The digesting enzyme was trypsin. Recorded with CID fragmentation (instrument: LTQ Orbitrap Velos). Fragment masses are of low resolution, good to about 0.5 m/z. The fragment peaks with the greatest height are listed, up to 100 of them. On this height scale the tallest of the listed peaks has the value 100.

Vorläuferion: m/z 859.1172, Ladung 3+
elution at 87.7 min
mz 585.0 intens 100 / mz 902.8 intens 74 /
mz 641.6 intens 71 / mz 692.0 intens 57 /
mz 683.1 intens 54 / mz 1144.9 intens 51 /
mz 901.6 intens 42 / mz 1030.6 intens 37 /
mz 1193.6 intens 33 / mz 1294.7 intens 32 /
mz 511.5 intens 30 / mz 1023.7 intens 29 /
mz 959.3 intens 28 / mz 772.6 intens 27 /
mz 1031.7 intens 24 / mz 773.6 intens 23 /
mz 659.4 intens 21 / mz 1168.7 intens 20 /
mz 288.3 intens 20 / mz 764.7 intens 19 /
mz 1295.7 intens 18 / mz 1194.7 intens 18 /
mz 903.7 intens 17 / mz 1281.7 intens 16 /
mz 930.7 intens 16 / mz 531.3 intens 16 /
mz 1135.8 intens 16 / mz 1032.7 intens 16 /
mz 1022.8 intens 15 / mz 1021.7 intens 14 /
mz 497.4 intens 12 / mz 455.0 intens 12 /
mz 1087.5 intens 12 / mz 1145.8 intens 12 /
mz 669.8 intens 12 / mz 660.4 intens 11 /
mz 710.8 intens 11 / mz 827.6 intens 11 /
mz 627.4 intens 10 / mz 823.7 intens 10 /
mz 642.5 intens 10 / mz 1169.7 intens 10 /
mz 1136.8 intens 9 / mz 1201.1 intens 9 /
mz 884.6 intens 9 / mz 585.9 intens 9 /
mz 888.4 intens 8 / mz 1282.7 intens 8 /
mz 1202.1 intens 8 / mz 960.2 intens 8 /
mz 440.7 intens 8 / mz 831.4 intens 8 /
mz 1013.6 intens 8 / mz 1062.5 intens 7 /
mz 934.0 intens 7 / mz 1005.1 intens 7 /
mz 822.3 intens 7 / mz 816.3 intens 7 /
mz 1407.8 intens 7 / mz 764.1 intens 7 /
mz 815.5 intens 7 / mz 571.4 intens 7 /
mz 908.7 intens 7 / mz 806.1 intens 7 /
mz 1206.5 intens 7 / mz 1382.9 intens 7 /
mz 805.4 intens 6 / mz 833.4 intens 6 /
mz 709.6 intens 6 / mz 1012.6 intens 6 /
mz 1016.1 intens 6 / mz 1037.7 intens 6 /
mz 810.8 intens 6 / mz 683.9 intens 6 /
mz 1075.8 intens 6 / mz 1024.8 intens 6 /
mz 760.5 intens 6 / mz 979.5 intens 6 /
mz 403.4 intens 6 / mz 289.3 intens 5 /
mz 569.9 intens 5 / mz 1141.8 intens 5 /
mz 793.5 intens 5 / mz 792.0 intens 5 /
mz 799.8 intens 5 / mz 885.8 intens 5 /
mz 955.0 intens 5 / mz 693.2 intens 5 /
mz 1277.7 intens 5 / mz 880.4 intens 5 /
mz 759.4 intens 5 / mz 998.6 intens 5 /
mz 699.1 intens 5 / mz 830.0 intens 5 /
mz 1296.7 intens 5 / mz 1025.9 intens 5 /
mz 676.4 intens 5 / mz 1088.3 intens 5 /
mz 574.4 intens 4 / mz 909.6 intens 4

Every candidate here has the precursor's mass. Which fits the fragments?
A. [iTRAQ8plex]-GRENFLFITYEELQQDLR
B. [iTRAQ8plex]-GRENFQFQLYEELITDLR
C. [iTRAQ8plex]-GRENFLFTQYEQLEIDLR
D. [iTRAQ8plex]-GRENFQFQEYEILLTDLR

A fits best.

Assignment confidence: 99%
Fragment ions: 288.3 y2+, 403.4 y3+, 531.3 y4+, 659.4 y5+, 772.6 y6+, 901.6 y7+, 1030.6 y8+, 1193.6 y9+, 1294.7 y10+, 1407.8 y11+, 455.0 b5++, 1021.7 b6+, 511.5 b6++, 1168.7 b7+, 585.0 b7++, 1281.7 b8+, 641.6 b8++, 1382.9 b9+, 692.0 b9++, 902.8 b12++, 959.3 b13++, 1087.5 b15++, 1144.9 b16++, 1201.1 b17++, 1012.6 y8-H2O+, 683.1 b9-H2O++, 1135.8 b16-H2O++, 660.4 y5+ isotope, 1031.7 y8+ isotope, 1169.7 b7+ isotope, 1194.7 y9+ isotope, 1282.7 b8+ isotope, 1295.7 y10+ isotope